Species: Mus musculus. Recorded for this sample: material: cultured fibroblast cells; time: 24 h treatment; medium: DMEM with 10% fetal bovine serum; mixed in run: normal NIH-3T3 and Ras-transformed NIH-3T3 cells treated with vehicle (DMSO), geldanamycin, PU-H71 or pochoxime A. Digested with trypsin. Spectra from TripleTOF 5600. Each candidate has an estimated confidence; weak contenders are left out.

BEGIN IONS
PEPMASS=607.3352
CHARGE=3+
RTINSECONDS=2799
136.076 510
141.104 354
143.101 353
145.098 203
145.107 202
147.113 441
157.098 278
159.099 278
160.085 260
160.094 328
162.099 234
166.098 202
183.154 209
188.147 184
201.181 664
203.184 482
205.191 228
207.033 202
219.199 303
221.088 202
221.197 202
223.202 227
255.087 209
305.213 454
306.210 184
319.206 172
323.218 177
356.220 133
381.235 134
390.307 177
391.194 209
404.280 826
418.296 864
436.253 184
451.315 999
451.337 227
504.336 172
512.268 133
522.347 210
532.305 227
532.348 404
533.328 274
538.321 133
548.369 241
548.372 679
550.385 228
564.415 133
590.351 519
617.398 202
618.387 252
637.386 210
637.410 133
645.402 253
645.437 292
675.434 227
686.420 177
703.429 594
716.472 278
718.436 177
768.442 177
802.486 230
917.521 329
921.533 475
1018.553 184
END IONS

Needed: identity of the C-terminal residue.
K, lysine.

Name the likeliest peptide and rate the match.
[iTRAQ8plex]-VQIFEMMDAK[iTRAQ8plex]
Estimated probability: 99%

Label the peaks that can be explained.
m/z 305.21: cleaved tag
m/z 404.28: b1
m/z 451.32: y1
m/z 504.34: a2
m/z 522.35: y2
m/z 532.35: b2
m/z 637.39: y3
m/z 921.53: b5

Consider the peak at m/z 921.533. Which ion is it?
m/z 921.533 is assigned as b5, that is, the first 5 residues (VQIFE), charge 1+.

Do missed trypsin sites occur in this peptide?
No missed sites.